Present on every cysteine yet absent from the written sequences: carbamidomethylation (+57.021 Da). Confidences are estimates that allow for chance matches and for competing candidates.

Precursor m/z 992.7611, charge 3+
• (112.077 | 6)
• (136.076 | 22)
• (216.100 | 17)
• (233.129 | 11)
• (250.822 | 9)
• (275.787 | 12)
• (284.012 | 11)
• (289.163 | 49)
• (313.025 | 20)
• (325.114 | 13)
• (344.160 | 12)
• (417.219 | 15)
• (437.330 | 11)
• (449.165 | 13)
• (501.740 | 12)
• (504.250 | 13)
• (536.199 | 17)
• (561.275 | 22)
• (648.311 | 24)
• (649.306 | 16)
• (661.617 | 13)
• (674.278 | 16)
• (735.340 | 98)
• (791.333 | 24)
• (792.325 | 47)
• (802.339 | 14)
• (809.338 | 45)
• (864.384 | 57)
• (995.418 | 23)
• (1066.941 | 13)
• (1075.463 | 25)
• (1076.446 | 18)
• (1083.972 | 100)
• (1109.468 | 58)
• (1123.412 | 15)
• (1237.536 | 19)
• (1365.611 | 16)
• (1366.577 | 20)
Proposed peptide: QSSYSQQPYNNQGQQQNMESSGSQGGR with an M+1 precursor (0.85)
PTMs: none
Matched intensity: 76%
Neutral mass: 2975.261 Da (M+1 peak)
Residues whose order the peaks leave open: Q1-S2, S3-Q7, P8-Q15, G25-R27
Fragment matches: 136.08 [Y immonium], 216.10 [b2], 289.16 [y3], 344.16 [int. SQQ], 417.22 [y4], 449.17 [b4-NH3], 504.25 [y5], 536.20 [b5-NH3], 561.28 [y6], 648.31 [y7], 674.28 [y13-H2O^2], 735.34 [y8], 791.33 [b7-H2O], 792.33 [b7-NH3], 809.34 [b7], 864.38 [y9], 995.42 [y10], 1075.46 [y20-NH3^2], 1083.97 [y20^2], 1109.47 [y11], 1237.54 [y12]

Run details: Taxon: Homo sapiens. Proteins were cut into peptides with trypsin. Note that fragmentation was by HCD.